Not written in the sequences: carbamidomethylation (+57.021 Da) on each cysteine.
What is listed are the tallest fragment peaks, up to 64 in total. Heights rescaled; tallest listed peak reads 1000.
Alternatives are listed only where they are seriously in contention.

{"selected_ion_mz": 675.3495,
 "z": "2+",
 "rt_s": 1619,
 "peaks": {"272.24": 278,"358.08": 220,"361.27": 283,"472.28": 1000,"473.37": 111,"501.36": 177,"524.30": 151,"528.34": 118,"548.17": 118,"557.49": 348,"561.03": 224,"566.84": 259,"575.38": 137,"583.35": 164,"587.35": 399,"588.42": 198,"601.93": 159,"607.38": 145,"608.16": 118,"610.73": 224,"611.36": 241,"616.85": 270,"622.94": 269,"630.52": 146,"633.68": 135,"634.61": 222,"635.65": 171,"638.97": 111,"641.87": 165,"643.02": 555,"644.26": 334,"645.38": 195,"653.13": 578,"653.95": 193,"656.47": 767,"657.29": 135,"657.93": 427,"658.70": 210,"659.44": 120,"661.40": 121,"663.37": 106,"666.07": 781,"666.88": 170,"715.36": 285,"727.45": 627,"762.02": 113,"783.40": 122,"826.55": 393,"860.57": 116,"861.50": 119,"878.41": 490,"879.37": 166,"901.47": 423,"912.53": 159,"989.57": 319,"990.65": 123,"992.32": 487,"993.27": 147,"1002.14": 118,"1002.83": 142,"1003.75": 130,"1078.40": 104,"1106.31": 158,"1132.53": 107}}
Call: CSLYVAGAGINPK (prob. 99%)
Modified residues: only the fixed ones; Calculated monoisotopic mass: 1348.6809 Da; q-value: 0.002; Organism: Trypanosoma brucei; Measured neutral mass: 1348.684 Da
Fragment assignments:
mz,ion
358.08,y3
361.27,b3
524.30,b4
528.34,y5
656.47,y7
657.29,y7 iso1
666.07,precursor-H2O^2
727.45,y8
826.55,y9
861.50,b9-H2O
989.57,y10
990.65,y10 iso1
992.32,b10
993.27,b10 iso1

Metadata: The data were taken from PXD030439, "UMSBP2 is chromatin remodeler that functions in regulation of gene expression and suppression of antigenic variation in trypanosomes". Sample organism: Trypanosoma brucei. Digestion protease: trypsin. Data were collected with CID fragmentation on LTQ Orbitrap. Low-resolution MS/MS; allow 0.5 m/z on fragment masses.